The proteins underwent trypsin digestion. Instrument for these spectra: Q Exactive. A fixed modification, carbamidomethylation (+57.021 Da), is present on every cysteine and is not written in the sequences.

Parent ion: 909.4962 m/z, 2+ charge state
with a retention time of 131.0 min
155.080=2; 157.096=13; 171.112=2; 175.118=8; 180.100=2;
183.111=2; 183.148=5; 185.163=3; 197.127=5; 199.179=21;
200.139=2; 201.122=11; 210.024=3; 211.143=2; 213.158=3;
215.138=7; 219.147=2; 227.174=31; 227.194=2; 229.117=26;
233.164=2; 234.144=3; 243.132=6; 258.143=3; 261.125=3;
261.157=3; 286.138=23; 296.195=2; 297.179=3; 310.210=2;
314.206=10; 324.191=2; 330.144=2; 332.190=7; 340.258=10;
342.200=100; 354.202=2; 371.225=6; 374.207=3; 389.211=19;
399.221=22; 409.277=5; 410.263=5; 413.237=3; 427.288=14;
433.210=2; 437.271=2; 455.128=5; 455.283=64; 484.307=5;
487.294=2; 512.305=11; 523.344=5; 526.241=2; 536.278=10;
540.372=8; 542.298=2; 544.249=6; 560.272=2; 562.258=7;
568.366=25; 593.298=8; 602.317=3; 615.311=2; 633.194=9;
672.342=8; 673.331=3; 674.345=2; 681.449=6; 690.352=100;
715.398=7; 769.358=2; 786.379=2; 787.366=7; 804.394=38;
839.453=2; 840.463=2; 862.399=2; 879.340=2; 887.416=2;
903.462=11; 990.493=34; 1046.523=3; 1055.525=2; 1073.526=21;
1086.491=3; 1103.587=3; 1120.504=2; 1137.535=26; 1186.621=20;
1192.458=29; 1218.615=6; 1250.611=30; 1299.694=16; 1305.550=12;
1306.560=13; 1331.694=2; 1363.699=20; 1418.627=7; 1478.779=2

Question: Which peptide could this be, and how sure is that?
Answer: IDIILLM[+15.9949]SVNPGFGGQK 99%

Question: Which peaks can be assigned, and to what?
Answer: y7 at 690.35, b3 at 342.20, b4 at 455.28, y8 at 804.39, y10 at 990.49, internal II at 227.17, y12 at 1250.61, b2 at 229.12, y11 at 1137.54, b5 at 568.37, internal II-28 at 199.18, y11-64 at 1073.53, y13 at 1363.70, y4 at 389.21, y13-64 at 1299.69, a4 at 427.29, a2 at 201.12, y9 at 903.46, a3 at 314.21, internal IIL at 340.26, y5 at 536.28, a5 at 540.37, y6 at 593.30, y3 at 332.19, y8-17 at 787.37, internal PGFGGQ at 544.25, b6 at 681.45, internal LLM[+15.9949] at 374.21, y7-17 at 673.33, internal LM[+15.9949] at 261.13, y2-17 at 258.14, internal ILLM[+15.9949] at 487.29, y11-17 at 1120.50, internal PG at 155.08, b4-18 at 437.27, b3-18 at 324.19

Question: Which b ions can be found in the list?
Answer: b2, b3, b4, b5 and b6.

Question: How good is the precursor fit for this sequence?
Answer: That is an error of +1.2 ppm, since the calculated m/z is 909.4951.

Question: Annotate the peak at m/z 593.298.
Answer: It is y6 at m/z 593.298: the last 6 residues (GFGGQK), charge 1+.

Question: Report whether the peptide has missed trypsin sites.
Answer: There are none.